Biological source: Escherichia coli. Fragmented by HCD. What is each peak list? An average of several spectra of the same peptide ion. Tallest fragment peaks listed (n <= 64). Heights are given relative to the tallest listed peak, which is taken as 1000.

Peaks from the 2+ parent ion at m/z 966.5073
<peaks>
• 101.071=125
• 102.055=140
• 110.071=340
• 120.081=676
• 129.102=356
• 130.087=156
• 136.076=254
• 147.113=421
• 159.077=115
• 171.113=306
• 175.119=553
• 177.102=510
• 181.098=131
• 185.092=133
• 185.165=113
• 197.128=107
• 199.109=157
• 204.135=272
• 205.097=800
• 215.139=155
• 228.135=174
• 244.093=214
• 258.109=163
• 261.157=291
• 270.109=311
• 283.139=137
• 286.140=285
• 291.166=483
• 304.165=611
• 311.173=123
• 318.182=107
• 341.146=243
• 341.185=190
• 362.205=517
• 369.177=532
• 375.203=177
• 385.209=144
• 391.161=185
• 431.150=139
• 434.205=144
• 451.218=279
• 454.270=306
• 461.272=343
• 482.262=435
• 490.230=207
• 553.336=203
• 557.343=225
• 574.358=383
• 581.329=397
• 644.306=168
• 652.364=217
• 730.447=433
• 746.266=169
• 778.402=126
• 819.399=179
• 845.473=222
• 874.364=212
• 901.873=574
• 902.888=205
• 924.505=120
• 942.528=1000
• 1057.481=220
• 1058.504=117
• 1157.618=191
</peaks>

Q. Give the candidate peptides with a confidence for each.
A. GFVADATINTPN[Deamidated]GVLVASGK
Confidence in the match: 99%
Other contenders: none in contention

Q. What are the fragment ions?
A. Imm-F 120.081; y1-H2O 129.102; y1-NH3 130.087; y1 147.113; internal AS 159.077; internal VA 171.113; a2 177.102; internal TP-H2O 181.098; internal TI-H2O 197.128; internal TP 199.109; y2 204.135; b2 205.097; internal TI 215.139; internal IN 228.135; internal ADA 258.109; internal PN[Deamidated]G 270.109; internal VAD 286.140; y3 291.166; b3 304.165; internal FVA 318.182; y4 362.205; internal PN[Deamidated]GV 369.177; b4 375.203; internal N[Deamidated]GVL 385.209; y5 461.272; internal PN[Deamidated]GVL 482.262; b5 490.230; y6 574.358; internal PN[Deamidated]GVLV 581.329; b7-H2O 644.306; y8 730.447; y9 845.473; y10 942.528; y12 1157.618

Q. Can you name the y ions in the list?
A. y1, y2, y3, y4, y5, y6, y8, y9, y10 and y12.

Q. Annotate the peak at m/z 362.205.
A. The peak at m/z 362.205 is y4: the last 4 residues (ASGK), charge 1+.